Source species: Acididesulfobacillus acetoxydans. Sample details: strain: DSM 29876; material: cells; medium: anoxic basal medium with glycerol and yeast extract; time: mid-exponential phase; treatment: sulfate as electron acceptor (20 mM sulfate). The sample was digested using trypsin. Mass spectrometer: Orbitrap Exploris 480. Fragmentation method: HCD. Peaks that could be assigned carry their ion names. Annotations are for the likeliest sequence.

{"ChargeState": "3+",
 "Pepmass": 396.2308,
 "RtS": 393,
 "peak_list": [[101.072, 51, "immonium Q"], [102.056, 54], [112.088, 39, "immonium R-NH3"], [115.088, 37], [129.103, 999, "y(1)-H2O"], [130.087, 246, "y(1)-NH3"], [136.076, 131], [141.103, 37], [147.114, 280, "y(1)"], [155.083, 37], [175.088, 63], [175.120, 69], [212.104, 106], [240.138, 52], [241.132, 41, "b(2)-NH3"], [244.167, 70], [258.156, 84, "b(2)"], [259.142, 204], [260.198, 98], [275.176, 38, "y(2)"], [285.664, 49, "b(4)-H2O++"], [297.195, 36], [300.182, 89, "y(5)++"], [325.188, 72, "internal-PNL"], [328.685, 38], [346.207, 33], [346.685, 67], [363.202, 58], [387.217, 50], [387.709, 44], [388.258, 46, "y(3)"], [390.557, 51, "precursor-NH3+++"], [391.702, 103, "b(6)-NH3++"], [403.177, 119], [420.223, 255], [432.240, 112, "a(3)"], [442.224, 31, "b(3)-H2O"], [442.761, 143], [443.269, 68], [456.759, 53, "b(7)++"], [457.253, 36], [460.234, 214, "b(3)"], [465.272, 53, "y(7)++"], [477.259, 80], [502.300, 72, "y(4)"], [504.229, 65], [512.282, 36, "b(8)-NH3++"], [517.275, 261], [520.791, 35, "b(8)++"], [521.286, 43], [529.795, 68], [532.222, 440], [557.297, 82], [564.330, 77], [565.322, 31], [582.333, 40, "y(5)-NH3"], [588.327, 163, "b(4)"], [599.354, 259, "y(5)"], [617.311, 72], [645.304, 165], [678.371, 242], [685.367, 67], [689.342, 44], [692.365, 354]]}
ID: RTW[Oxidation]KPNLQK
Match confidence: very likely
Modifications: oxidation on W3 | Elemental formula: C53H87N17O14 | Calculated mass: 1185.6618 Da | Precursor error: +7.3 ppm | Explained intensity: 45% | Backbone bonds with an ion: 7 of 8 | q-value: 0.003 | From protein: Large ribosomal subunit protein bL28 (rpmB, A0A8S0Y022) | Protein's organism: Acididesulfobacillus acetoxydans | Order not fixed by the main ion series: R1-T2